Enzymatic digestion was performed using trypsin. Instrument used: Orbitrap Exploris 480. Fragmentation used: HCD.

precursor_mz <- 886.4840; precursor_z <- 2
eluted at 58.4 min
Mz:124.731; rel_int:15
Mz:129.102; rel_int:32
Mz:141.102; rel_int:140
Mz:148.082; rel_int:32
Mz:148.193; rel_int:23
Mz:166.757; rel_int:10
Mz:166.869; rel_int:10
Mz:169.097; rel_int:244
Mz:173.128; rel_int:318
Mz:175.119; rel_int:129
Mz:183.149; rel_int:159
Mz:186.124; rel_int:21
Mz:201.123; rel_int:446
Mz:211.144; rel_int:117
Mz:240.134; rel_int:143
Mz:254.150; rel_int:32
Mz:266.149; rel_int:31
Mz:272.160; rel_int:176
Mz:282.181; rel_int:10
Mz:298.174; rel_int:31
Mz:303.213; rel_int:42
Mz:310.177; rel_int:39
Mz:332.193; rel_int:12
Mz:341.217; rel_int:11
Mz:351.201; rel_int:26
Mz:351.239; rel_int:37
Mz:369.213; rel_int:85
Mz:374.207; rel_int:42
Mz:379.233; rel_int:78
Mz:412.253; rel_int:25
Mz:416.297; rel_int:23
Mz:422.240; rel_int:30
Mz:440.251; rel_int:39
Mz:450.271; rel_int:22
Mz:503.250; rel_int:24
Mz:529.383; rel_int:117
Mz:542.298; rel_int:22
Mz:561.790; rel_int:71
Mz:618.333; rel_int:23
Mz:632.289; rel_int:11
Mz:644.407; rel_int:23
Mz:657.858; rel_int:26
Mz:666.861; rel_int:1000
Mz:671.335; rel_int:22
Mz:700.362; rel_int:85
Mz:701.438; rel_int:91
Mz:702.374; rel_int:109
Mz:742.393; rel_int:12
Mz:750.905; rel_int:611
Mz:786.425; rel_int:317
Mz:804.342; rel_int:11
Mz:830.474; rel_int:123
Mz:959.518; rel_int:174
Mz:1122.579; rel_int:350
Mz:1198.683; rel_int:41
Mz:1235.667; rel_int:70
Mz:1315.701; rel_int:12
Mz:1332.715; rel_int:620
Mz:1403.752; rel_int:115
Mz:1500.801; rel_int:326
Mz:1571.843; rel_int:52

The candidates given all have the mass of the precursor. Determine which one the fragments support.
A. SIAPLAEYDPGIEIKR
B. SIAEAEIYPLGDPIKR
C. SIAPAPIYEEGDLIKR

C fits best. b and y ions matched to peaks: 12 for A, 9 for B and 23 for C.

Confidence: confident
Assignments:
y1: 175.119
y2: 303.213
y3: 416.297
y4: 529.383
y5: 644.407
y7: 830.474
y8: 959.518
y9: 1122.579
y9^2+: 561.790
y10: 1235.667
y10^2+: 618.333
y11: 1332.715
y11^2+: 666.861
y12: 1403.752
y12^2+: 702.374
y13: 1500.801
y13^2+: 750.905
y14: 1571.843
y14^2+: 786.425
b2: 201.123
b3: 272.160
b4: 369.213
b5: 440.251
y11-18^2+: 657.858
y13-17^2+: 742.393
b3-18: 254.150
b4-18: 351.201
b5-18: 422.240
a2: 173.128
a4: 341.217
a5: 412.253
internal AP-28: 141.102
internal AP: 169.097
internal PI-28: 183.149
internal PI: 211.144
internal APA: 240.134
internal PAP: 266.149
internal IAP: 282.181
internal PIY: 374.207
internal PAPI: 379.233
internal PIYE: 503.250
internal PAPIY: 542.298
internal PIYEE: 632.289
internal PAPIYE: 671.335